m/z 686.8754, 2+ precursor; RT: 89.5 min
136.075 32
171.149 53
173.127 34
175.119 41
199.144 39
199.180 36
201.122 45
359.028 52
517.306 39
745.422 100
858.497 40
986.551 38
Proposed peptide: ISGEQLEVAIASR [99%]
Mods: none
Elemental formula: C58H101N17O21
Theoretical neutral mass: 1371.7358 Da
Backbone bonds with an ion: 6 of 12
From protein: Uncharacterized protein (CHLRE_02g142800v5, A8J0Q8)
Protein positions: 65-77
Species: Chlamydomonas reinhardtii
Observed mass: 1371.736 Da
Stretches of unproven order: I1-S2, G3-E4, E7-V8, A9-S12
Peak assignments: a2 at 173.127; y1 at 175.119; b2 at 201.122; y5 at 517.306; y7 at 745.422; y8 at 858.497; y9 at 986.551

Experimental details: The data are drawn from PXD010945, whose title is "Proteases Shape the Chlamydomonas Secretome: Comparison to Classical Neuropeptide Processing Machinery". Material from Chlamydomonas reinhardtii was analysed. The sample: material: soluble secretome of mating gametes; extract: SDS-PAGE gel slice, tryptic digest. Peptides were generated by digestion with trypsin. The measurements were made on Orbitrap Fusion.